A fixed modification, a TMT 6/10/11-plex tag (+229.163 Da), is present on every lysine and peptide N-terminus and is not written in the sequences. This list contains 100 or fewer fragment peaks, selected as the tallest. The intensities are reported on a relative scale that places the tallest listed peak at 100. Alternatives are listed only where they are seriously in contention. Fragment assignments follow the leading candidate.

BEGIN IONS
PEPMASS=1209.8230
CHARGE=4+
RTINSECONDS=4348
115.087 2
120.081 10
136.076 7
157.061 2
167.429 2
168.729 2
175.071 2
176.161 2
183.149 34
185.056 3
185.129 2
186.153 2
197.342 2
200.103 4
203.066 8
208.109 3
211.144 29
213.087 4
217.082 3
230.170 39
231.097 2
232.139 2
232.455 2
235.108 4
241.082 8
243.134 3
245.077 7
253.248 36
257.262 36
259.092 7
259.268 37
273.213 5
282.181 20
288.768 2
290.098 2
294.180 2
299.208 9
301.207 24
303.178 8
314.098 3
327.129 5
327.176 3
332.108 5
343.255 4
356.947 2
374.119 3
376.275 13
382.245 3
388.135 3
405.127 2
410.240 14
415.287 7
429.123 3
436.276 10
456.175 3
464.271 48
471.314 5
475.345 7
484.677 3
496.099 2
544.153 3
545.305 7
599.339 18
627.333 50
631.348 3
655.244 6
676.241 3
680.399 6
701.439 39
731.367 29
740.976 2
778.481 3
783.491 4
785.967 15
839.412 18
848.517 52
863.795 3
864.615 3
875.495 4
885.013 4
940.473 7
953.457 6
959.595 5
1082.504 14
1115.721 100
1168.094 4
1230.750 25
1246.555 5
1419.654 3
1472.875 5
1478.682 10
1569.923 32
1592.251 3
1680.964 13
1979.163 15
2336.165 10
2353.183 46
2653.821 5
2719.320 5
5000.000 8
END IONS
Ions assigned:
* 376.275 = y(1) +K
* 475.345 = y(2) +V
* 701.439 = y(4) +PE
* 1115.721 = y(6) +GK
* 1230.750 = y(7) +N(deam)
* 680.399 = y(8)^2+ +E
* 1472.875 = y(9) +I
* 1569.923 = y(10) +P
* 885.013 = y(12)^2+ +AQ
* 1979.163 = y(14) +PL
* 301.207 = b(1) +A
* 464.271 = b(2) +Y
* 627.333 = b(3) +Y
* 839.412 = b(5) +PD
* 953.457 = b(6) +N
* 1082.504 = b(7) +E
* 294.180 = y(3)-NH3^2+
* 1680.964 = y(11)-NH3
* 273.213 = a(1)
* 436.276 = a(2)
* 599.339 = a(3)
* 175.071 = internal SD-CO
* 183.149 = internal IP-CO
* 185.056 = internal SD-H2O
* 185.129 = internal LA
* 200.103 = internal AQ
* 203.066 = internal SD
* 211.144 = internal IP
* 213.087 = internal PD
* 217.082 = internal DE-CO
* 231.097 = internal EE-CO
* 235.108 = internal FS
* 241.082 = internal EE-H2O
* 243.134 = internal EI
* 245.077 = internal DE
* 259.092 = internal EE
* 282.181 = internal PLA
* 290.098 = internal SDS
* 314.098 = internal SDE-H2O
* 327.129 = internal PDN
* 332.108 = internal SDE
* 374.119 = internal DEE
* 388.135 = internal EEE
* 405.127 = internal SDSD
* 410.240 = internal PLAQ
* 415.287 = internal GK
* 456.175 = internal PDNE
* 120.081 = imm(F)
* 136.076 = imm(Y)
* 230.170 = tag ion
Sequence: AYYPDNEYSDEDDFSDSDEEEIPLAQPIEN(deam)GKPEVK [90%]
Modifications: deamidation on N30
Elemental formula: C204[13C]12H318N43[15N]3O79
Calculated monoisotopic mass: 4835.2594 Da
Intensity explained: 62%
Cleavages seen: 16 of 35
Protein: C2H2-type domain-containing protein (KIW84_057156, A0A9D4X544)
Residues: 98-133
Stretches of unproven order: P4-D5, Y8-I22, P23-L24, A25-Q26, G31-K32, P33-E34

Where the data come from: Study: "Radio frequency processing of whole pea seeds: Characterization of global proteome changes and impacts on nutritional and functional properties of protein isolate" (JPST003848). The sample was prepared from Lathyrus oleraceus subsp. oleraceus. Sample conditions: material: seed protein isolate. Cleaved with trypsin. Instrument of acquisition: Q Exactive.